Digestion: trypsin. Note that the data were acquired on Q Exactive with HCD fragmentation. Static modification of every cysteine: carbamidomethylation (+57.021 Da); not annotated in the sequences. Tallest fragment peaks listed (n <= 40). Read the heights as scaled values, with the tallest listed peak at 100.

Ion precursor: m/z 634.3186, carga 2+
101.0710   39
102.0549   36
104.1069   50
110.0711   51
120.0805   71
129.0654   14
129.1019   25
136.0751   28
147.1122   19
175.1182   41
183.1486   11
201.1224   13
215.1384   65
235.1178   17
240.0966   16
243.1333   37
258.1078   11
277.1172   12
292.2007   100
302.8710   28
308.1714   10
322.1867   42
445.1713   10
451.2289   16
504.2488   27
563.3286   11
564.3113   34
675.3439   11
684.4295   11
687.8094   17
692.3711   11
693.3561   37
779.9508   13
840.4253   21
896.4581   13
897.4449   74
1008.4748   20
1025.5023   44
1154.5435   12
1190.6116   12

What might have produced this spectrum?
LEQGFELQ[+0.9840]FR - confident, 99%

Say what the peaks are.
175.1182 is y1 | 322.1867 is y2 | 451.2289 is y3 | 564.3113 is y4 | 693.3561 is y5 | 840.4253 is y6 | 897.4449 is y7 | 1025.5023 is y8 | 1154.5435 is y9 | 243.1333 is b2 | 675.3439 is y5-18 | 1008.4748 is y8-17 | 504.2488 is y8-18(2+) | 215.1384 is a2 | 240.0966 is EQ-18 internal | 258.1078 is EQ internal | 277.1172 is FE internal | 101.0710 is immonium Q | 102.0549 is immonium E | 120.0805 is immonium F

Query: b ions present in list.
b2.

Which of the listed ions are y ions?
y1, y2, y3, y4, y5, y6, y7, y8 and y9.

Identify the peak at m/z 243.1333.
The signal at m/z 243.1333 corresponds to b2, namely the first 2 residues (LE), charge 1+.